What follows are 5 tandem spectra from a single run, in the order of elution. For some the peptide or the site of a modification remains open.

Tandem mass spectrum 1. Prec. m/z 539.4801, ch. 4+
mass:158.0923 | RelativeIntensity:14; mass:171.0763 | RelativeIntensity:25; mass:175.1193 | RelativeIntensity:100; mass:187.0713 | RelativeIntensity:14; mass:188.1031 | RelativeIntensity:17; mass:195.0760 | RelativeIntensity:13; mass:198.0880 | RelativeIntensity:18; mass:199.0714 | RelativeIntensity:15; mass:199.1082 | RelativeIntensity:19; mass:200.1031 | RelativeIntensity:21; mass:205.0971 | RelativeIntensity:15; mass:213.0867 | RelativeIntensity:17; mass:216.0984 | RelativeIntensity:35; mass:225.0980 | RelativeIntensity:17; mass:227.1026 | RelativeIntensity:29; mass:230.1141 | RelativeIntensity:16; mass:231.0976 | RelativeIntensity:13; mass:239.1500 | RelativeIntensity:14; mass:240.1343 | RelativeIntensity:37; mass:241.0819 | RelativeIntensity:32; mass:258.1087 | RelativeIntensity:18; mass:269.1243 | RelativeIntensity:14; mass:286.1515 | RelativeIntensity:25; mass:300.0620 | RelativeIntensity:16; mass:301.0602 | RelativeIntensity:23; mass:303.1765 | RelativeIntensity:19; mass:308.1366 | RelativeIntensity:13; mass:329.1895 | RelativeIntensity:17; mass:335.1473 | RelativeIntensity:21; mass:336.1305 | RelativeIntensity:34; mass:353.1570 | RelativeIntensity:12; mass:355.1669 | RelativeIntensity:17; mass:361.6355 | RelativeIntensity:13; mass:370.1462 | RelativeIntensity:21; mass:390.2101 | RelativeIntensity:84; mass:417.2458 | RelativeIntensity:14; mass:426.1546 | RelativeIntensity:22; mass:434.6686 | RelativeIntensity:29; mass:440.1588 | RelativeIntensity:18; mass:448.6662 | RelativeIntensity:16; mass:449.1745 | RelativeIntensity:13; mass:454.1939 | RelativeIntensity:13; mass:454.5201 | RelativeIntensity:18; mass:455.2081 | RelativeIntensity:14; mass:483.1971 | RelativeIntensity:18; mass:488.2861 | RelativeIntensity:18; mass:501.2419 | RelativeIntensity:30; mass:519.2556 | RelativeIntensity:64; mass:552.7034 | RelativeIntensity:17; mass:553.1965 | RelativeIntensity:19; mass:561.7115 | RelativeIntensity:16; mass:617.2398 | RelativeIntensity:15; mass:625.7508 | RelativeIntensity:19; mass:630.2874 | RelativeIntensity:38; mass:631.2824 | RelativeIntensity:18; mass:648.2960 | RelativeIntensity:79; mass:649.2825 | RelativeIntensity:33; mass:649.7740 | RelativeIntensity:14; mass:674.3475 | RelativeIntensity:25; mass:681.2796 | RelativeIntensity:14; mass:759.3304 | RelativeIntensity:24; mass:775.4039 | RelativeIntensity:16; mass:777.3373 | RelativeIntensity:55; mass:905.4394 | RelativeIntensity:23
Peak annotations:
175.1193	y1
390.2101	y3
648.2960	y5
519.2556	y4
777.3373	y6
216.0984	b2
336.1305	b3-NH3
501.2419	y4-H2O
227.1026	internal PE
286.1515	y2-NH3
759.3304	y6-H2O
905.4394	y7
335.1473	b3-H2O
303.1765	y2
553.1965	b10-NH3++
199.1082	internal PE-CO
625.7508	b11++
198.0880	b2-H2O
440.1588	b8-NH3++
258.1087	internal EQ
483.1971	b4-NH3
552.7034	b10-H2O++
188.1031	a2
225.0980	internal SH
230.1141	internal ASA
561.7115	b10++
448.6662	b8++
199.0714	b2-NH3
158.0923	y1-NH3
681.2796	b12-NH3++
353.1570	b3
Putative IDs:
1. QSHFASAEPEQKEEESQR with a calcium ion in place of two protons (+37.947 Da); the site is not settled (prob. 90%)

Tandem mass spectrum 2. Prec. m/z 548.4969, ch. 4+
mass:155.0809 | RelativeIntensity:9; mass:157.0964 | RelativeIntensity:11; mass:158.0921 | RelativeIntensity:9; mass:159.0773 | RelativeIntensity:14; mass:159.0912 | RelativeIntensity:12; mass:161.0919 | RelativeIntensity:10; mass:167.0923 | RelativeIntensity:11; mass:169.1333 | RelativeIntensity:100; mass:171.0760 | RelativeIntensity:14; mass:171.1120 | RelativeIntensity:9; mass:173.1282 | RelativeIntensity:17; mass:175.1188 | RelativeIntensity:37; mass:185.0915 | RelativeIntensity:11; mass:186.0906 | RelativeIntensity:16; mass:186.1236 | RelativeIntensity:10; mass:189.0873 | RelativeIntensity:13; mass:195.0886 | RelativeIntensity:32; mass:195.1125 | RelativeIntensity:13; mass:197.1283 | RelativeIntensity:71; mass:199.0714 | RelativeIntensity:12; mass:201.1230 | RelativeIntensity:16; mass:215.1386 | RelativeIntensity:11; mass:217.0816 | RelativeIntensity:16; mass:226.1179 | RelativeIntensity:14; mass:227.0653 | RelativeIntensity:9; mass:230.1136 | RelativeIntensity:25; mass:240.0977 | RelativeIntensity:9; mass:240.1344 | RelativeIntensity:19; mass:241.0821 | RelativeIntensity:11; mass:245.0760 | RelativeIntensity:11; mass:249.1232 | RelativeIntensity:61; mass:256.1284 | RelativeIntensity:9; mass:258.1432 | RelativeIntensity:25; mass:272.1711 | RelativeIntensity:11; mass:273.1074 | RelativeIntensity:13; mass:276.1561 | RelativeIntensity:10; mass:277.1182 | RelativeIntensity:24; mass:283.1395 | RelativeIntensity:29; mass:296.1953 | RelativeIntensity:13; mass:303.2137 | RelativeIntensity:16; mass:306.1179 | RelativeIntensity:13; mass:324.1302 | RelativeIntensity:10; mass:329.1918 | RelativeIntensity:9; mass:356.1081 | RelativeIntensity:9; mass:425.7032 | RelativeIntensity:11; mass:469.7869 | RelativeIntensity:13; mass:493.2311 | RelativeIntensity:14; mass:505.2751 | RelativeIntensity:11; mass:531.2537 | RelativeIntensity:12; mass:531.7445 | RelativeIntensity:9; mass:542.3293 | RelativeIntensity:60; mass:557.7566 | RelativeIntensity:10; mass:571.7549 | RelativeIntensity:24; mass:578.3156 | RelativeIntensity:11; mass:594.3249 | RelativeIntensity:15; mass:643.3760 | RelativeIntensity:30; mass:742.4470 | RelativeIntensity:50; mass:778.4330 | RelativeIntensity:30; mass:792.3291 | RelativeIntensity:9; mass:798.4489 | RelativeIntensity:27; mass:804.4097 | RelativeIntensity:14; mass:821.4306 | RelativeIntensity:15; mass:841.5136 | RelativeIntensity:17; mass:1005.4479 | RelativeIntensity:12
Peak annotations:
195.0886	b2
258.1432	y2-H2O
571.7549	b9++
306.1179	b3-H2O
159.0912	imm W
167.0923	a2
425.7032	b7++
324.1302	b3
276.1561	y2
792.3291	y6
Putative IDs:
1. HGEWRPSYEKEE[Methyl]DEEEK (prob. 10%)
2. HGEWRPSYEKEEDEE[Methyl]EK (prob. 10%)
3. HGEWRPSYEKEEDE[Methyl]EEK (prob. 10%)
4. HGEWRPSYEKEED[Methyl]EEEK (prob. 5%)
5. something else (prob. 65%)
Localization is not certain.

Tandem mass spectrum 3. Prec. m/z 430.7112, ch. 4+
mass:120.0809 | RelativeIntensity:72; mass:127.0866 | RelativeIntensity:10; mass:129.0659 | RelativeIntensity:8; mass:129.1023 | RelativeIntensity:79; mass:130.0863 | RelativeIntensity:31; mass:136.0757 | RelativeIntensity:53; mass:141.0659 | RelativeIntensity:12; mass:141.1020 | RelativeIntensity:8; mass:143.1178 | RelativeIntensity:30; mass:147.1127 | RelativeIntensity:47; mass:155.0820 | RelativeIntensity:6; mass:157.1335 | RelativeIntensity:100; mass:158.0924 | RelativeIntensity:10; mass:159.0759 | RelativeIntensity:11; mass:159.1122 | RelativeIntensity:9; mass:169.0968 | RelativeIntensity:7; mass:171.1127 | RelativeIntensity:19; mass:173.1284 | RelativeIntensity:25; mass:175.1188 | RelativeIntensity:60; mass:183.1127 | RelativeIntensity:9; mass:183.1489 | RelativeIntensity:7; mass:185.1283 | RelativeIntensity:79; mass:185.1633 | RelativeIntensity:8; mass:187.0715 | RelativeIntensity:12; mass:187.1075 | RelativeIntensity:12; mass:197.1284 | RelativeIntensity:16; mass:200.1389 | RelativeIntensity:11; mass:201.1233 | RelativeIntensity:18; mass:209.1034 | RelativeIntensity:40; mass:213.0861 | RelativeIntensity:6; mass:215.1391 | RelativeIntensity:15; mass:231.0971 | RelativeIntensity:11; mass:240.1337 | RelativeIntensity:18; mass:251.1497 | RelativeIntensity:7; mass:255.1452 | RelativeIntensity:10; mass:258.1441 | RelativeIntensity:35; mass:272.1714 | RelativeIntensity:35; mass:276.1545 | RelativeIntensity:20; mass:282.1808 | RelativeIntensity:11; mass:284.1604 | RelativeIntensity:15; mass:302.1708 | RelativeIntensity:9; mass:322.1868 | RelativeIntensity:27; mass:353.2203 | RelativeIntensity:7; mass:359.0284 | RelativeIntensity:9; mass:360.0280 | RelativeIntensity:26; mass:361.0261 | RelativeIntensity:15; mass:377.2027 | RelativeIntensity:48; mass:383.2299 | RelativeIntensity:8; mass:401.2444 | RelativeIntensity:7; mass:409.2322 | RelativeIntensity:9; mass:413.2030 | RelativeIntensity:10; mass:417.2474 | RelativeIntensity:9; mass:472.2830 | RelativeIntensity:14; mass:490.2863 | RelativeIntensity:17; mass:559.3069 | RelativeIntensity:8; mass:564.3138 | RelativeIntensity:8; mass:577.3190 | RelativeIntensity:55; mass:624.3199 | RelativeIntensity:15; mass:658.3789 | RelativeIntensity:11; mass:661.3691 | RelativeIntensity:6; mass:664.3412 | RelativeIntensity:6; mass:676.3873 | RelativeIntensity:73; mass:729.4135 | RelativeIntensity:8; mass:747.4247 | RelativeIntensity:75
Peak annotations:
120.0809	imm F
175.1188	y1
209.1034	b2
272.1714	y2
322.1868	b3
624.3199	y5
255.1452	y2-NH3
158.0924	y1-NH3
409.2322	y3
Putative IDs:
1. AHLPSFAAN[Deamidated]GESQHPR (prob. 45%)
2. something else (prob. 55%)

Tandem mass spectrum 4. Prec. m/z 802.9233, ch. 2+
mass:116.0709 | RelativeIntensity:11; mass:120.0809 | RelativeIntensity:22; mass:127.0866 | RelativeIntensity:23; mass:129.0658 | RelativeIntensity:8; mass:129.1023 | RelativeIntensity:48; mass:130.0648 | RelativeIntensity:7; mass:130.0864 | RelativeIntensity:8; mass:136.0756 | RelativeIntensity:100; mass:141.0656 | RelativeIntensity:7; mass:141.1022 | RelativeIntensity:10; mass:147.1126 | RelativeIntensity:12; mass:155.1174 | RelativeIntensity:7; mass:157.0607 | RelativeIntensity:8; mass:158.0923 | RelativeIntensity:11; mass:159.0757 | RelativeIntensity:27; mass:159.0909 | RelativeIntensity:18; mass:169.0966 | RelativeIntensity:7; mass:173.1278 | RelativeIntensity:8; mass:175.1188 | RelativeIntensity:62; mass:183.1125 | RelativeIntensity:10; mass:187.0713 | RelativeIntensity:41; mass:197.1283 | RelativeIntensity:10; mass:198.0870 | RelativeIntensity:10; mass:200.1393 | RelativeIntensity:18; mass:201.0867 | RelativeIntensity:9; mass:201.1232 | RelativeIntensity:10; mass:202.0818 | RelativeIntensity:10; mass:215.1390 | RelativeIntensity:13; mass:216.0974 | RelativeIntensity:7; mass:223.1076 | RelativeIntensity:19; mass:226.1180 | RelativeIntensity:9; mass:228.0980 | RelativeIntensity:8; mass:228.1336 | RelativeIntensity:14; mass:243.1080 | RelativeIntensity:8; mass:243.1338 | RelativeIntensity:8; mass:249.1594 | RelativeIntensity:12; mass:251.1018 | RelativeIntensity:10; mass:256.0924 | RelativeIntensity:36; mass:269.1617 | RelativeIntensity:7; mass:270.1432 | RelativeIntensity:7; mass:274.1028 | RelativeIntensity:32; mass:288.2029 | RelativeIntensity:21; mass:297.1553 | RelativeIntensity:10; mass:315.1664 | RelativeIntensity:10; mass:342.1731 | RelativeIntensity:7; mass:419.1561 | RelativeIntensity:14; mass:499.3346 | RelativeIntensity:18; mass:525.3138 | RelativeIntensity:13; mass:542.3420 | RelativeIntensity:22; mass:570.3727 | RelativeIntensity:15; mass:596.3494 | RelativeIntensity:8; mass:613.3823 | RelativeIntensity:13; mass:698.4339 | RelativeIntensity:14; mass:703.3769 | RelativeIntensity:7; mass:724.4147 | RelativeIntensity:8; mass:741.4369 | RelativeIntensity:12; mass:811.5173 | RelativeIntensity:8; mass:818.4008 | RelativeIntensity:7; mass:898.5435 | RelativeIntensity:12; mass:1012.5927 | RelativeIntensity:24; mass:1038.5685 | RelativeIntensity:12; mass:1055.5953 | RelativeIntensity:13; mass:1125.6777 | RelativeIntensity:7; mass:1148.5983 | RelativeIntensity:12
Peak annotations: no assignments
Putative IDs: not identified

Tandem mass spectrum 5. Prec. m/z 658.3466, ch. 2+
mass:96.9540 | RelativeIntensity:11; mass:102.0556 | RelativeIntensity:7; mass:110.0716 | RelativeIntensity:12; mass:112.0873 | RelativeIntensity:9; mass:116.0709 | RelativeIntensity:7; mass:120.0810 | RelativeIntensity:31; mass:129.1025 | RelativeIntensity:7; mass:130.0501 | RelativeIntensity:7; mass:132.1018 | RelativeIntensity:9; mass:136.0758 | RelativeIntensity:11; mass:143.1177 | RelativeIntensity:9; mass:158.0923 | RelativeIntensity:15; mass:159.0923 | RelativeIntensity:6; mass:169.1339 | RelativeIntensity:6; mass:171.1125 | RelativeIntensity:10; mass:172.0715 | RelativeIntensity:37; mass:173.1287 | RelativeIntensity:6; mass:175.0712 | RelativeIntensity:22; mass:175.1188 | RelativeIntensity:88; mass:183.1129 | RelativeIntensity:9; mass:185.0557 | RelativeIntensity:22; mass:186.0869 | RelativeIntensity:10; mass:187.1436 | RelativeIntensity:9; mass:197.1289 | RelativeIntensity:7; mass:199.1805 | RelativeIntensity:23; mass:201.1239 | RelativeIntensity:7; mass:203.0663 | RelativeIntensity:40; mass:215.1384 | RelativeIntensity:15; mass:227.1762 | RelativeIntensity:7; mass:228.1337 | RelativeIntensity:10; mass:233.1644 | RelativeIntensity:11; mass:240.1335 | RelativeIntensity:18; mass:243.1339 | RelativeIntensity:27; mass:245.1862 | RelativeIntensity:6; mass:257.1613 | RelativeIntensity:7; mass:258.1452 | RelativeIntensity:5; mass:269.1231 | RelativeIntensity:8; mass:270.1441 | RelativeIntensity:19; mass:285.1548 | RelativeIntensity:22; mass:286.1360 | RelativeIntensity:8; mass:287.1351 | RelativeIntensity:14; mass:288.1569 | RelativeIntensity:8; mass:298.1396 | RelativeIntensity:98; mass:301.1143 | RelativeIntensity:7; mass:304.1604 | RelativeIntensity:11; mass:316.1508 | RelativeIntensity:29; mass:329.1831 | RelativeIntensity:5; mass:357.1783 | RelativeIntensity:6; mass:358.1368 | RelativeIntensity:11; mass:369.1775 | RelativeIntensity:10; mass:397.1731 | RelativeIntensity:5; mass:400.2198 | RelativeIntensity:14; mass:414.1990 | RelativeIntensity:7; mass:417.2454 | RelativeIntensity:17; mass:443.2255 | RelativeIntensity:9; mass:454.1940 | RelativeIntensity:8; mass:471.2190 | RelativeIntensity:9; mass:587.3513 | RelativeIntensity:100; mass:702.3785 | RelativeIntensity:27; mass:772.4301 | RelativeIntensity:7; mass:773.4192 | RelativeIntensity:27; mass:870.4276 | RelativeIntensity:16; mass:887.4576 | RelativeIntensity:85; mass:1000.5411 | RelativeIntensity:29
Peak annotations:
587.3513	y5
298.1396	b3-H2O
175.1188	y1
887.4576	y8
203.0663	b2
316.1508	b3
1000.5411	y9
702.3785	y6
243.1339	internal IE
773.4192	y7
199.1805	internal LI-CO
175.0712	a2
185.0557	b2-H2O
417.2454	y3
870.4276	y8-NH3
158.0923	y1-NH3
215.1384	internal IE-CO
400.2198	y3-NH3
287.1351	y2-NH3
358.1368	internal NAN[Deamidated]G
304.1604	y2
228.1337	internal IN
186.0869	internal NA
171.1125	internal GL
143.1177	internal GL-CO
183.1129	internal SL-H2O
112.0873	imm R-NH3
288.1569	a3
414.1990	internal INAN[Deamidated]
201.1239	internal SL
227.1762	internal LI
301.1143	internal NAN[Deamidated]
102.0556	imm E
173.1287	internal SL-CO
357.1783	internal AN[Deamidated]GL
Putative IDs:
1. DSLINAN[Deamidated]GLIER (prob. 50%)
2. DSLINAN[Deamidated]GIIER (prob. 50%)
Mass alone cannot separate the I and L versions.

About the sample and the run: The digestion used trypsin. Frag. method: HCD.